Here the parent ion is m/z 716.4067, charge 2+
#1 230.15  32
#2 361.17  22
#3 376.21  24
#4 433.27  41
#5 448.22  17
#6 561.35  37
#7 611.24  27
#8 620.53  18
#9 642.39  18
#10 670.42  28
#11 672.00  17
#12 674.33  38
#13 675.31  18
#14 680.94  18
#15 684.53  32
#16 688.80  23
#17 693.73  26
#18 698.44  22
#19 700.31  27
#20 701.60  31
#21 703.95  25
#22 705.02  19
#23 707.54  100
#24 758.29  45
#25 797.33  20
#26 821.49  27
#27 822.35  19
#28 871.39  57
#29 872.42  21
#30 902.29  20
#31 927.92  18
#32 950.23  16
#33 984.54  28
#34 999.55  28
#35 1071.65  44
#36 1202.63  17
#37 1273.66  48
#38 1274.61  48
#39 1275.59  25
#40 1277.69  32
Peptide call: (+229.16)-MSYFLQGK(+229.16) 99%
Formula: C61[13C]8H108N12[15N]2O16S
Calculated mass: 1430.7998 Da
Matched intensity: 49%
Bond coverage: 7 of 7
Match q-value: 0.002
Species: Homo sapiens
Termini: one end was not made by the enzyme
Explained peaks: b1 361.17, y1 376.21, y2 433.27, b2 448.22, y3 561.35, b3 611.24, y4 674.33, y4 M+1 675.31, p-H2O²⁺ 707.54, b4 758.29, y5 821.49, b5 871.39, b5 M+1 872.42, y6 984.54, b6 999.55, y7 1071.65

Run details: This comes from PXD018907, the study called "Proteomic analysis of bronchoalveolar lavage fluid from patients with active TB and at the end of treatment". Organism: Homo sapiens. Experimental condition: material: bronchoalveolar lavage fluid supernatant; mixed groups: active TB pretreatment and end of treatment in one TMT set; extract: albumin and IgG depleted, C18 StageTip fractionated peptides; fraction: fraction 9. Enzymatic digestion was performed using trypsin. The measurements used Orbitrap Fusion Lumos as the mass spectrometer and CID for fragmentation. Expect fragment mass errors of up to 0.5 m/z.